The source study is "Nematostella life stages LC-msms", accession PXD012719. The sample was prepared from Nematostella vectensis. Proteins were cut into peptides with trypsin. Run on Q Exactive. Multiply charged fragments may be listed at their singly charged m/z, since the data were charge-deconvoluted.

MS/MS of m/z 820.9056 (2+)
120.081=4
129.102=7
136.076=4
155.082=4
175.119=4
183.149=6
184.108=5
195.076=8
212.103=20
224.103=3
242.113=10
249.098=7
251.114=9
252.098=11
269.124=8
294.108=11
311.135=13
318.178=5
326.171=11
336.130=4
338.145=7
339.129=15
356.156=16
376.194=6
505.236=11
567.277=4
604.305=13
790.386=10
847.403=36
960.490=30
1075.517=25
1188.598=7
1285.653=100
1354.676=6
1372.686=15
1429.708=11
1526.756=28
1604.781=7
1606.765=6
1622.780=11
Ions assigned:
y1	175.119
y3	376.194
y4	505.236
y5	604.305
y6	790.386
y7	847.403
y8	960.490
y9	1075.517
y10	1188.598
y11	1285.653
y12	1372.686
y13	1429.708
y14	1526.756
b2	212.103
b3	269.124
b4	356.156
y12-H2O	1354.676
b2-NH3	195.076
b3-H2O	251.114
b3-NH3	252.098
b4-H2O	338.145
b4-NH3	339.129
a2	184.108
PG internal	155.082
PGS-H2O internal	224.103
PGS internal	242.113
PLD internal	326.171
PGSPLD internal	567.277
First choice: NPGSPLDLGWVENSR, 99%
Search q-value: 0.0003 | Stretches of unproven order: N13-S14